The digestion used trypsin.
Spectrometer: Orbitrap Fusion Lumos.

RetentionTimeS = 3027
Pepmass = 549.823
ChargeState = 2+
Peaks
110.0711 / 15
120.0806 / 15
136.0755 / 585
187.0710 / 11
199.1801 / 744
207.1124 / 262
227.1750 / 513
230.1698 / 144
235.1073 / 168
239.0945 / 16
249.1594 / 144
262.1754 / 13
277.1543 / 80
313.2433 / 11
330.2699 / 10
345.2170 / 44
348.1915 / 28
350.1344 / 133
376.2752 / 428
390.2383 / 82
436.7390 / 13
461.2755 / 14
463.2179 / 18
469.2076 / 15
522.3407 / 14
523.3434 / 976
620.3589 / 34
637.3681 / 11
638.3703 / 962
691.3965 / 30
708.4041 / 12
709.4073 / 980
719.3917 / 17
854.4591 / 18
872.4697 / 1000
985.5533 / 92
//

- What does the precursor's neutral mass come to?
  It is 1097.631 Da, since (m/z − 1.00728) × 2 gives that value.

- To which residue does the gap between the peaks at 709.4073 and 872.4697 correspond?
  The residue mass of tyrosine (Y) is 163.0633, which matches the gap of 163.0624.

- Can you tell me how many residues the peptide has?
  A total of 7 residues.

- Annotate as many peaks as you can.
  376.2752 y1 +K[TMT6plex]; 523.3434 y2 +F; 638.3703 y3 +D; 709.4073 y4 +A; 872.4697 y5 +Y; 436.7390 y5^2; 985.5533 y6 +L; 227.1750 b2 +IL; 390.2383 b3 +Y; 461.2755 b4 +A; 620.3589 y3-18; 691.3965 y4-18; 854.4591 y5-18; 199.1801 a2; 187.0710 int(AD); 207.1124 int(YA-28); 235.1073 int(YA); 249.1594 int(LY-28); 277.1543 int(LY); 348.1915 int(LYA); 350.1344 int(YAD); 463.2179 int(LYAD); 120.0806 imm F; 136.0755 imm Y; 230.1698 intact tag

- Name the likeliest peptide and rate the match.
  ILYADFK[TMT6plex] (near certain)

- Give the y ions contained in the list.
  y1, y2, y3, y4, y5 and y6.

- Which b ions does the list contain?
  b2, b3 and b4.